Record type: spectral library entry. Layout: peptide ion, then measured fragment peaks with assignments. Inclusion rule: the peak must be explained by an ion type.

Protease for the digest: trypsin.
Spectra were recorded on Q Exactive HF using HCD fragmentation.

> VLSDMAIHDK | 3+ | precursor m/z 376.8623
104.053 46 "immonium M"
110.072 44 "immonium H"
129.102 71 "y1-H2O"
130.086 28 "y1-NH3"
147.113 50 "y1"
185.165 100 "a2"
213.160 19 "b2"
262.139 28 "y2"
322.188 16 "int. AIH"
334.107 14 "int. SDM"
357.684 8 "y6²⁺"
399.198 73 "y3"
458.715 16 "y8²⁺"
512.282 36 "y4"
583.318 64 "y5"
714.358 51 "y6"
829.381 29 "y7"
916.415 21 "y8"
Assignment confidence: 99%

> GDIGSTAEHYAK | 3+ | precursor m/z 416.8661
102.055 48 "immonium E"
110.072 47 "immonium H"
129.102 100 "y1-H2O"
130.086 48 "y1-NH3"
136.076 87 "immonium Y"
145.060 22 "a2"
147.113 83 "y1"
201.123 31 "y2-NH3"
218.149 20 "y2"
258.144 24 "a3"
381.212 17 "y3"
401.197 20 "y7-H2O²⁺"
518.281 50 "y4"
647.308 16 "y5"
718.344 25 "y6"
Assignment confidence: 95%

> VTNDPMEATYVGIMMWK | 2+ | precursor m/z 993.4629
104.053 21 "immonium M"
130.086 7 "y1-NH3"
136.075 17 "immonium Y"
147.112 22 "y1"
159.091 33 "immonium W"
173.129 68 "a2"
183.112 18 "b2-H2O"
198.087 7 "int. TN-H2O"
201.105 37 "int. PM-CO"
201.123 95 "b2"
202.082 15 "int. ND-CO"
216.097 18 "int. TN"
229.100 32 "int. PM"
230.077 32 "int. ND"
297.155 29 "b3-H2O"
331.124 77 "int. TND"
333.191 60 "y2"
358.143 66 "int. PME"
412.181 19 "b4-H2O"
429.179 40 "int. PMEA"
430.193 77 "b4"
449.166 12 "int. MMW"
464.232 45 "y3"
473.169 7 "int. DPME"
510.220 7 "b5-NH3"
595.273 65 "y4"
693.289 13 "int. PMEATY"
708.359 8 "y5"
765.377 100 "y6"
769.860 12 "y13-H2O²⁺"
770.366 13 "y13-NH3²⁺"
778.874 27 "y13²⁺"
787.326 13 "b7"
858.366 6 "b8"
864.448 45 "y7"
1027.513 47 "y8"
1128.560 59 "y9"
1199.592 76 "y10"
1328.643 43 "y11"
1459.674 23 "y12"
1556.736 67 "y13"
Assignment confidence: 99%

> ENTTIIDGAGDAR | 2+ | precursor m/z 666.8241
102.055 6 "a1"
175.119 9 "y1"
185.092 6 "int. TT-H2O"
187.144 5 "int. TI-CO"
203.103 3 "int. TT"
215.138 5 "int. TI"
216.098 6 "a2"
226.083 19 "b2-H2O"
244.093 14 "b2"
246.156 55 "y2"
327.131 16 "b3-H2O"
345.140 6 "b3"
357.180 2 "int. IDGA"
418.205 9 "y4"
428.177 34 "b4-H2O"
446.189 6 "b4"
489.244 4 "y5"
541.261 8 "b5-H2O"
546.264 58 "y6"
661.288 52 "y7"
757.344 2 "y8-NH3"
774.374 100 "y8"
887.459 36 "y9"
988.513 18 "y10"
1089.561 13 "y11"
Assignment confidence: 99%

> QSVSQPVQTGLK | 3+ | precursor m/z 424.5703
101.071 27 "a1"
129.102 93 "y1-H2O"
130.086 51 "y1-NH3"
147.113 100 "y1"
201.124 27 "y4-NH3²⁺"
216.097 28 "b2"
297.158 18 "b3-H2O"
315.165 19 "b3"
384.188 18 "b4-H2O"
418.264 28 "y4"
512.245 29 "b5-H2O"
528.314 23 "y5-H2O"
529.300 44 "y5-NH3"
546.325 43 "y5"
645.392 19 "y6"
742.441 36 "y7"
Assignment confidence: 99%

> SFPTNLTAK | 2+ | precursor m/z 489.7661
120.081 46 "immonium F"
129.102 46 "y1-H2O"
130.086 16 "y1-NH3"
147.113 23 "y1"
201.124 18 "y2-NH3"
207.113 100 "a2"
218.149 4 "y2"
235.108 5 "b2"
313.151 4 "int. PTN"
319.198 6 "y3"
372.716 36 "y7²⁺"
426.232 6 "int. PTNL"
546.325 14 "y5"
598.323 3 "int. PTNLTA"
647.370 15 "y6"
744.425 36 "y7"
Assignment confidence: 99%